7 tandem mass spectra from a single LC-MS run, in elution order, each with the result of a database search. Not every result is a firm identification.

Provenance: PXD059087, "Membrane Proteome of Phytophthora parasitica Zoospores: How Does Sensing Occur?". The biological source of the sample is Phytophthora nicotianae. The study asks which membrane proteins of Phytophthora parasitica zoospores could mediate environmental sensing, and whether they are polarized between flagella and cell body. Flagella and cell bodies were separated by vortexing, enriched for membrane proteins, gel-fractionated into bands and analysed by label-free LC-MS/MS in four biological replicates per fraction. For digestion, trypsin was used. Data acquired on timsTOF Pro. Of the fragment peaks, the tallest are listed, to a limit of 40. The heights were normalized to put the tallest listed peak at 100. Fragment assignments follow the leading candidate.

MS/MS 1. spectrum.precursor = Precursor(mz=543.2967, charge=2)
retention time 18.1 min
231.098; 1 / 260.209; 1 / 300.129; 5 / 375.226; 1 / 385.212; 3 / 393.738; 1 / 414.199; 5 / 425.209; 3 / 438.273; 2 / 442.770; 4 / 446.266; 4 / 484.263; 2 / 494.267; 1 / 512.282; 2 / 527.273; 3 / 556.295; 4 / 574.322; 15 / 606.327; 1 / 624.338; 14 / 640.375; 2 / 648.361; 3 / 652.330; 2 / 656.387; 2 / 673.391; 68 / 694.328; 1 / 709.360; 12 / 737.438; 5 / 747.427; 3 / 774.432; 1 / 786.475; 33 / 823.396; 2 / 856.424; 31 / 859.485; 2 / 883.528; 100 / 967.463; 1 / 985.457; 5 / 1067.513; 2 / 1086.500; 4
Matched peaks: 375.226 -> y3 +DIK, 446.266 -> y4 +A, 574.322 -> y5 +Q, 673.391 -> y6 +V, 786.475 -> y7 +I, 393.738 -> y7^2, 883.528 -> y8 +P, 494.267 -> b5-H2O, 414.199 -> internal VQAD, 438.273 -> internal PIVQ, 624.338 -> internal PIVQAD
Peptide candidates:
  SDPIVQADIK (99%)
Monoisotopic mass: 1084.5764 Da
Share of listed intensity explained: 70%
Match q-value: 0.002
Order not fixed by the main ion series: S1-D2, D8-K10

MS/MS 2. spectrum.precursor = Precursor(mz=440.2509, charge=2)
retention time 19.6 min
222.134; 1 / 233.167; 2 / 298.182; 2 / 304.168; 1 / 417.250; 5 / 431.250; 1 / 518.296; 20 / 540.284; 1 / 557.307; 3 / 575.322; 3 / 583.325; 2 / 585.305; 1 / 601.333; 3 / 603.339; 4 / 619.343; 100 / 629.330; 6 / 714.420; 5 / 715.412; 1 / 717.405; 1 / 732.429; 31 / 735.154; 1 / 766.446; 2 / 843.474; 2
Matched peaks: 417.250 -> y3 +LER, 518.296 -> y4 +T, 619.343 -> y5 +T, 732.429 -> y6 +L, 601.333 -> y5-H2O, 714.420 -> y6-H2O, 715.412 -> y6-NH3, 233.167 -> a2, 431.250 -> precursor-H2O^2
Peptide candidates:
  FLTTLER (90%)
Monoisotopic mass: 878.4862 Da
Share of listed intensity explained: 84%
Order not fixed by the main ion series: L5-R7

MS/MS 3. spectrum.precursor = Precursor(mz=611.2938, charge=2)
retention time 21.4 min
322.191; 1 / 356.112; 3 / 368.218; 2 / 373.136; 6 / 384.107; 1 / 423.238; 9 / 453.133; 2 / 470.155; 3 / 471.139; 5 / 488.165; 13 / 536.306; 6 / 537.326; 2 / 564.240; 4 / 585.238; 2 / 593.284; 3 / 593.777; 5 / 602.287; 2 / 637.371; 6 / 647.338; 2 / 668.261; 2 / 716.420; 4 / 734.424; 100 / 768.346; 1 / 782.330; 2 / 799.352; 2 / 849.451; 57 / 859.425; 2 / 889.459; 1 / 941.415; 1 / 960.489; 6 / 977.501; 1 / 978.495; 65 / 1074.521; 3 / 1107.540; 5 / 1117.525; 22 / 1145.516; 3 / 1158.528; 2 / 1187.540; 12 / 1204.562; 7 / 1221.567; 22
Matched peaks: 322.191 -> y2 +FR, 423.238 -> y3 +T, 637.371 -> y5 +TL, 734.424 -> y6 +P, 849.451 -> y7 +D, 978.495 -> y8 +Q[Deamidated], 1107.540 -> y9 +E, 373.136 -> b3 +NEQ[Deamidated], 488.165 -> b4 +D, 799.352 -> b7 +PTL, 716.420 -> y6-H2O, 960.489 -> y8-H2O, 356.112 -> b3-NH3, 470.155 -> b4-H2O, 471.139 -> b4-NH3, 668.261 -> b6-H2O, 782.330 -> b7-NH3, 602.287 -> precursor-H2O^2
Peptide candidates:
  NEQ[Deamidated]DPTLTFR (99%)
Monoisotopic mass: 1220.5673 Da
Share of listed intensity explained: 73%
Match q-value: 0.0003
Order not fixed by the main ion series: T6-L7, F9-R10

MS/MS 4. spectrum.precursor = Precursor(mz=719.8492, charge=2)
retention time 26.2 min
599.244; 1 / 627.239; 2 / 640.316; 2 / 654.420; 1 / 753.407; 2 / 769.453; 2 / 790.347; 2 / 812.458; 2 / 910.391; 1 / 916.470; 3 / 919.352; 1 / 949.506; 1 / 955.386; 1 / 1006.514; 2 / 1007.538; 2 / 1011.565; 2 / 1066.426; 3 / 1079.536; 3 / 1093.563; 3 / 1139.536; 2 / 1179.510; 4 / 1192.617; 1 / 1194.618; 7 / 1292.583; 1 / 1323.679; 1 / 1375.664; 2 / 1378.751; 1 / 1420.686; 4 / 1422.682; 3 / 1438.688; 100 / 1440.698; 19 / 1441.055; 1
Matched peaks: 812.458 -> y6, 949.506 -> y7 +H, 1093.563 -> y9 +SG, 1194.618 -> y10 +T, 1323.679 -> y11 +E, 627.239 -> b6, 919.352 -> b8 +YE, 1066.426 -> b9 +F, 1179.510 -> b10 +L, 1292.583 -> b11 +L, 599.244 -> a6, 1438.688 -> precursor
Peptide candidates:
  DETSGHYEFLLK (90%)
Monoisotopic mass: 1437.6776 Da
Share of listed intensity explained: 69%
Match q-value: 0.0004
Order not fixed by the main ion series: S4-G5, Y7-E8

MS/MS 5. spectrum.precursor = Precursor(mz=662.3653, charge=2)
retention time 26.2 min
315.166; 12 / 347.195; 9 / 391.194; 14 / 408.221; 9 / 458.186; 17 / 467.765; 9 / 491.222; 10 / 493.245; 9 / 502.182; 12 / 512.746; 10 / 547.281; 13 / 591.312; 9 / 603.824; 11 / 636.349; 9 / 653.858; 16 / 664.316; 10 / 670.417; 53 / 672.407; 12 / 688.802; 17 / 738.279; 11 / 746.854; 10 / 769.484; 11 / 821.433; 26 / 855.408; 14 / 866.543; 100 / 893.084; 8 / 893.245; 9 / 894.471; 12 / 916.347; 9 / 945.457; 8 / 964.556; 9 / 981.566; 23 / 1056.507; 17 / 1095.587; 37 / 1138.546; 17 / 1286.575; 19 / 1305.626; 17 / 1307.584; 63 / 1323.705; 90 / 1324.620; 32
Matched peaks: 347.195 -> y3 +AEK, 670.417 -> y6 +PLI, 769.484 -> y7 +V, 866.543 -> y8 +P, 981.566 -> y9 +N[Deamidated], 458.186 -> b4, 603.824 -> y11-H2O^2, 315.166 -> a3, 653.858 -> precursor-NH3^2
Peptide candidates:
  VENN[Deamidated]PVPLIAEK (98%)
Monoisotopic mass: 1322.7082 Da
Share of listed intensity explained: 31%
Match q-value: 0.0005
Order not fixed by the main ion series: V1-N3, P7-I9, A10-K12

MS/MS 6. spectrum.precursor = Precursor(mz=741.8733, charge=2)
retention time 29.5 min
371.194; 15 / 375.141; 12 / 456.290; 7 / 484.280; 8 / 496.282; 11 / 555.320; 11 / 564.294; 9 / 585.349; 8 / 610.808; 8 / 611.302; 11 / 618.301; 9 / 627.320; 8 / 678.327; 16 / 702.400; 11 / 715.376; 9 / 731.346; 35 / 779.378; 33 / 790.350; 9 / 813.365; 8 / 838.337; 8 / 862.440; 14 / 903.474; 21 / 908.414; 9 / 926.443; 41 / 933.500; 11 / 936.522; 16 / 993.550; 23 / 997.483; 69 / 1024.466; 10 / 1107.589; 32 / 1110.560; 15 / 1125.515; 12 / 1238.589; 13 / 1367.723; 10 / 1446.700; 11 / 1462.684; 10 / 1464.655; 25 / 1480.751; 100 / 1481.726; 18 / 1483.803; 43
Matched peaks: 496.282 -> y4, 627.320 -> y5 +M, 936.522 -> y8 +PLV, 993.550 -> y9 +G, 1107.589 -> y10 +N, 1481.726 -> precursor
Peptide candidates:
  C[Carbamidomethyl]DVNGPLVMYVSK selected as M+1 (85%)
Monoisotopic mass: 1480.7054 Da
Share of listed intensity explained: 14%
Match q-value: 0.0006
Order not fixed by the main ion series: C1-V3, P6-V8, Y10-K13

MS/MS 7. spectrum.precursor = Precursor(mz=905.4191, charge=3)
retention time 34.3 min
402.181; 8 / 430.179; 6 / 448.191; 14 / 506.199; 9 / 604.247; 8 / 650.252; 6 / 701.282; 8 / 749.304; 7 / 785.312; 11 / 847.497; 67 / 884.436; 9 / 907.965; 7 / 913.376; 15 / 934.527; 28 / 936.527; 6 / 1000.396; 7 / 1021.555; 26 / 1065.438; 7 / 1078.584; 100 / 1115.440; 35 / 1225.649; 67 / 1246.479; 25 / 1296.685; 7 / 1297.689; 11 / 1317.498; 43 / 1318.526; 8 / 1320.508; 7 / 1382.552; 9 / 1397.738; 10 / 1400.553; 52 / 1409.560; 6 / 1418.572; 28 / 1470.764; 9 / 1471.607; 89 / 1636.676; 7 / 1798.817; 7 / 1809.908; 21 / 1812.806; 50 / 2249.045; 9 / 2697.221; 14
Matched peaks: 847.497 -> y7, 934.527 -> y8 +S, 1021.555 -> y9 +S, 1078.584 -> y10 +G, 1225.649 -> y11 +F, 1296.685 -> y12 +A, 1397.738 -> y13 +T, 448.191 -> b4, 785.312 -> b7 +SSY, 913.376 -> b8 +Q, 1000.396 -> b9 +S, 1115.440 -> b10 +D, 1246.479 -> b11 +M, 1317.498 -> b12 +A, 1418.572 -> b13 +T, 1636.676 -> b15 +AF, 2249.045 -> y21-H2O, 430.179 -> b4-H2O, 604.247 -> b6-H2O, 1400.553 -> b13-H2O, 1471.607 -> b14-H2O
Peptide candidates:
  C[Propionamide]SSVSSYQSDMATAFGSSPYVIVEK (70%)